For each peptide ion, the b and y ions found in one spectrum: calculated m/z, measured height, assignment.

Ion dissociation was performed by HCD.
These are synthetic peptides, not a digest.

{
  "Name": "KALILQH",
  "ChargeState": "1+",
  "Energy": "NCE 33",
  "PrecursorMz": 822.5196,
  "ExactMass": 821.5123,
  "peakList": [[156.0768, 100, "y1"], [200.1394, 5, "b2"], [284.1353, 13, "y2"], [313.2234, 13, "b3"], [397.2194, 28, "y3"], [426.3075, 27, "b4"], [510.3035, 12, "y4"], [539.3915, 31, "b5"], [623.3875, 6, "y5"], [667.4501, 30, "b6"]]
}

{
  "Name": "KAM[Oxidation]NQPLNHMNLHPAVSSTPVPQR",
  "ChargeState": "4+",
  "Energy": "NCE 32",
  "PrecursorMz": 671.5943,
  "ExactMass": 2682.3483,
  "peakList": [[175.1190, 7, "y1"], [200.1394, 1, "b2"], [200.6188, 3, "y3^2"], [295.1418, 5, "b5^2"], [298.6794, 11, "y5^2"], [303.1775, 1, "y2"], [343.6682, 3, "b6^2"], [347.1747, 2, "b3"], [349.2032, 3, "y6^2"], [400.2303, 40, "y3"], [461.2177, 1, "b4"], [499.2987, 6, "y4"], [515.9186, 17, "b13^3"], [525.7611, 7, "b9^2"], [548.2695, 6, "b14^3"], [569.8144, 10, "y11^2"], [571.9486, 32, "b15^3"], [589.2762, 14, "b5"], [590.9738, 1, "y16^3"], [591.2814, 5, "b10^2"], [596.3515, 100, "y5"], [604.9714, 18, "b16^3"], [628.9881, 4, "y17^3"], [633.9821, 10, "b17^3"], [638.3439, 1, "y12^2"], [648.3028, 14, "b11^2"], [662.9927, 1, "b18^3"], [686.3290, 1, "b6"], [697.3992, 13, "y6"], [699.0337, 1, "y19^3"], [704.8448, 27, "b12^2"], [773.3743, 42, "b13^2"], [784.4312, 19, "y7"], [799.4131, 4, "b7"], [817.4276, 5, "y15^2"], [821.9007, 1, "b14^2"], [828.7460, 1, "y22^3"], [852.4250, 1, "y23^3"], [857.4193, 5, "b15^2"], [871.4632, 42, "y8"], [885.9570, 4, "y16^2"], [906.9534, 5, "b16^2"], [913.4560, 6, "b8"], [942.9785, 4, "y17^2"], [950.4695, 2, "b17^2"], [970.5316, 25, "y9"], [993.9855, 1, "b18^2"], [999.5205, 1, "y18^2"], [1041.5687, 7, "y10"], [1044.5093, 2, "b19^2"], [1048.0469, 3, "y19^2"], [1138.6215, 11, "y11"], [1275.6804, 1, "y12"], [1408.6824, 2, "b12"], [1545.7413, 1, "b13"]]
}

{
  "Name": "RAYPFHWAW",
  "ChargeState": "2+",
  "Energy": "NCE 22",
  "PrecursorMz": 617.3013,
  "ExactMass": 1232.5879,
  "peakList": [[205.0972, 16, "y1"], [228.1455, 1, "b2"], [276.1343, 4, "y2"], [386.6981, 27, "b6^2"], [391.2088, 6, "b3"], [462.2136, 8, "y3"], [479.7378, 53, "b7^2"], [515.2563, 100, "b8^2"], [635.3300, 8, "b5"], [772.3889, 31, "b6"], [843.3937, 3, "y6"], [1029.5054, 7, "b8"]]
}

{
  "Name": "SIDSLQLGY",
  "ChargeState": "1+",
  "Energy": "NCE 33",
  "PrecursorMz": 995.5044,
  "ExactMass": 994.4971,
  "peakList": [[182.0812, 17, "y1"], [201.1234, 88, "b2"], [239.1026, 43, "y2"], [316.1503, 100, "b3"], [352.1867, 8, "y3"], [403.1823, 92, "b4"], [480.2453, 68, "y4"], [516.2664, 42, "b5"], [593.3293, 3, "y5"], [644.3250, 28, "b6"], [680.3614, 1, "y6"], [757.4091, 18, "b7"], [814.4305, 2, "b8"]]
}

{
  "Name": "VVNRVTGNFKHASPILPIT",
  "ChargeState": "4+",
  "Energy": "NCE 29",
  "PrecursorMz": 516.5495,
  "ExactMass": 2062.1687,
  "peakList": [[120.0655, 100, "y1"], [199.1441, 8, "b2"], [233.1496, 5, "y2"], [235.1477, 2, "b4^2"], [313.1870, 3, "b3"], [330.2024, 10, "y3"], [465.5979, 3, "y13^3"], [469.2881, 2, "b4"], [470.9249, 7, "b13^3"], [494.2722, 3, "b9^2"], [503.2758, 48, "b14^3"], [532.3032, 23, "y15^3"], [540.9705, 51, "b15^3"], [558.3196, 3, "b10^2"], [578.6652, 50, "b16^3"], [584.3369, 8, "y16^3"], [611.0161, 24, "b17^3"], [612.3610, 3, "y11^2"], [626.8491, 3, "b11^2"], [662.3677, 10, "b12^2"], [669.4042, 3, "b6"], [697.8932, 5, "y13^2"], [705.8837, 35, "b13^2"], [754.4100, 16, "b14^2"], [797.9512, 7, "y15^2"], [810.9521, 91, "b15^2"], [867.4941, 74, "b16^2"]]
}

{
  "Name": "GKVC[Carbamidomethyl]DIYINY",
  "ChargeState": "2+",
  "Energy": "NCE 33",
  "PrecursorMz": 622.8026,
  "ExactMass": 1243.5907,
  "peakList": [[182.0812, 71, "y1"], [186.1237, 11, "b2"], [285.1921, 9, "b3"], [296.1241, 54, "y2"], [409.2082, 5, "y3"], [418.7022, 5, "b7^2"], [445.2228, 13, "b4"], [560.2497, 31, "b5"], [572.2715, 2, "y4"], [673.3338, 66, "b6"], [836.3971, 100, "b7"], [949.4811, 29, "b8"], [1063.5240, 11, "b9"]]
}

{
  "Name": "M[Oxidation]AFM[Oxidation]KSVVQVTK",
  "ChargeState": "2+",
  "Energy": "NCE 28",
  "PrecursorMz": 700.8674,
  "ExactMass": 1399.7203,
  "peakList": [[147.1128, 38, "y1"], [219.0798, 36, "b2"], [248.1605, 100, "y2"], [347.2289, 48, "y3"], [366.1482, 43, "b3"], [463.7274, 9, "b8^2"], [475.2875, 31, "y4"], [513.1836, 22, "b4"], [518.2970, 8, "y9^2"], [527.7567, 43, "b9^2"], [574.3559, 22, "y5"], [577.2908, 30, "b10^2"], [591.8312, 55, "y10^2"], [627.3497, 16, "y11^2"], [627.8147, 19, "b11^2"], [641.2786, 8, "b5"], [673.4243, 10, "y6"], [728.3106, 5, "b6"], [760.4564, 76, "y7"], [827.3790, 17, "b7"], [888.5513, 43, "y8"], [926.4474, 30, "b8"], [1035.5867, 29, "y9"], [1054.5060, 23, "b9"], [1153.5745, 26, "b10"], [1182.6552, 21, "y10"], [1253.6923, 6, "y11"], [1254.6221, 9, "b11"]]
}

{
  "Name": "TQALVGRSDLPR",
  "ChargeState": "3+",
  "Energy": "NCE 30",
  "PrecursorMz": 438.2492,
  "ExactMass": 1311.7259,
  "peakList": [[175.1190, 2, "y1"], [230.1135, 14, "b2"], [272.1717, 1, "y2"], [301.1506, 3, "b3"], [385.2558, 9, "y3"], [400.7223, 9, "y7^2"], [414.2347, 1, "b4"], [450.2565, 12, "y8^2"], [500.2827, 1, "y4"], [506.7986, 20, "y9^2"], [542.3171, 100, "y10^2"], [587.3148, 1, "y5"], [606.3464, 10, "y11^2"]]
}

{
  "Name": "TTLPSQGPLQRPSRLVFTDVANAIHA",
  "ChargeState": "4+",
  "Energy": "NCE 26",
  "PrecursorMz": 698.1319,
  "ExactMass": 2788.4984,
  "peakList": [[203.1026, 12, "b2"], [227.1139, 13, "y2"], [263.1426, 1, "y5^2"], [316.1867, 2, "b3"], [340.1979, 1, "y3"], [525.2780, 1, "y5"], [596.3151, 2, "y6"], [699.0480, 5, "b19^3"], [702.3920, 1, "y19^3"], [721.3992, 4, "y20^3"], [764.0853, 3, "y21^3"], [793.0960, 7, "y22^3"], [793.7642, 6, "b22^3"], [805.9361, 1, "y15^2"], [825.4470, 100, "y23^3"], [863.1416, 15, "y24^3"], [896.8242, 2, "y25^3"], [911.4581, 1, "y9"], [948.0159, 1, "y17^2"]]
}

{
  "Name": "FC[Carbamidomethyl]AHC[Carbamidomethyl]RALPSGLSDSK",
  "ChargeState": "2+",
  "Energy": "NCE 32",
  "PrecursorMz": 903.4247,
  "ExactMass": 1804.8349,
  "peakList": [[147.1128, 19, "y1"], [234.1448, 55, "y2"], [308.1064, 10, "b2"], [349.1718, 16, "y3"], [436.2038, 36, "y4"], [508.7313, 14, "b8^2"], [516.2024, 12, "b4"], [549.2878, 6, "y5"], [557.2577, 22, "b9^2"], [600.7737, 5, "b10^2"], [606.3093, 16, "y6"], [629.2844, 16, "b11^2"], [685.8265, 10, "b12^2"], [693.3414, 10, "y7"], [714.3566, 20, "y13^2"], [729.3425, 8, "b13^2"], [749.8752, 11, "y14^2"], [786.8560, 39, "b14^2"], [790.3941, 74, "y8"], [829.8905, 15, "y15^2"], [830.3719, 18, "b15^2"], [832.3341, 12, "b6"], [1016.4553, 100, "b8"], [1130.6165, 5, "y11"], [1200.5400, 8, "b10"], [1257.5615, 12, "b11"], [1290.6471, 14, "y12"], [1370.6456, 20, "b12"], [1427.7059, 5, "y13"], [1457.6776, 8, "b13"], [1498.7430, 11, "y14"], [1572.7046, 39, "b14"]]
}

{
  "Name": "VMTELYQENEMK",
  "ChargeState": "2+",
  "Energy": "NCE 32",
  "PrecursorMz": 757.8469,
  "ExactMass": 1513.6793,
  "peakList": [[147.1128, 11, "y1"], [231.1162, 38, "b2"], [278.1533, 15, "y2"], [332.1638, 14, "b3"], [407.1959, 7, "y3"], [461.2065, 8, "b4"], [521.2388, 24, "y4"], [650.2814, 34, "y5"], [778.3400, 38, "y6"], [941.4033, 100, "y7"], [1054.4874, 55, "y8"], [1183.5299, 28, "y9"], [1284.5776, 65, "y10"], [1415.6182, 6, "y11"]]
}

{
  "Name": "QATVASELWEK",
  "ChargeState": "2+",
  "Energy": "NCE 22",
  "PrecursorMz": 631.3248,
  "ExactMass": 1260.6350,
  "peakList": [[147.1128, 1, "y1"], [400.2191, 42, "b4"], [431.7189, 13, "y7^2"], [862.4305, 100, "y7"], [1115.5367, 1, "b10"]]
}